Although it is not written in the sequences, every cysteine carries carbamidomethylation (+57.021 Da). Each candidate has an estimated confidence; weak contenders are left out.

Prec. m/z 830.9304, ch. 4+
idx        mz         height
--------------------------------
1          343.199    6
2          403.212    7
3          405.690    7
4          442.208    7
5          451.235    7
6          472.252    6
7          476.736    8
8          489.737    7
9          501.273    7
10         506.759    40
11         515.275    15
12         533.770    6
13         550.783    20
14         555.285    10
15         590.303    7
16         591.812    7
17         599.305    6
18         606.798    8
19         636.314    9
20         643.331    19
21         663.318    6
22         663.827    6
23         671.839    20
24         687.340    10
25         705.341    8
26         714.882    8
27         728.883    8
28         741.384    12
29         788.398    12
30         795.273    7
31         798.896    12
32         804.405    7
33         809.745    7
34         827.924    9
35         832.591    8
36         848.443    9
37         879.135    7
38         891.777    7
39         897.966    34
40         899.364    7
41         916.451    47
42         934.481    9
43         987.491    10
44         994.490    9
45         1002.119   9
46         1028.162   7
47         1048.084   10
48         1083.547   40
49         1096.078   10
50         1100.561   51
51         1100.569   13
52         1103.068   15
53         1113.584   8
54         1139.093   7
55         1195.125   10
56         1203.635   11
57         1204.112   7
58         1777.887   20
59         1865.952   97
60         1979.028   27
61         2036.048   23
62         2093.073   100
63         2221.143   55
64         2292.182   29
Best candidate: KTAGNTNTQLAQGGIAVVTNHLQDSFEQHIK
Probability correct: 90%
Formula: C142H230N44O48 | Calculated monoisotopic mass: 3319.6909 Da | Protein match: L-aspartate oxidase (SAMN05444388_11231, A0A1M5TTA7) | Position in protein: 37-67 | Order not fixed by the main ion series: K1-N5, T6-N7, T19-K31
Labelled peaks: y13++ (798.896), y15++ (897.966), y16 (1865.952), y17 (1979.028), y18 (2036.048), y19 (2093.073), y20 (2221.143), y21 (2292.182), b5 (472.252), b7 (687.340), b8 (788.398), b9 (916.451), b10++ (515.275), b11 (1100.569), b11++ (550.783), b13++ (643.331), b14++ (671.839), y15-NH3 (1777.887), b6-H2O (555.285), b10-NH3++ (506.759), b11-NH3 (1083.547), b14-NH3++ (663.318), TQL internal (343.199)

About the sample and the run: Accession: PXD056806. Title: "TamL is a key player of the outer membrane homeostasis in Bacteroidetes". Sample origin: Flavobacterium johnsoniae. The sample: medium: CYE medium. Enzyme: trypsin. The experiment used timsTOF Pro as its mass spectrometer.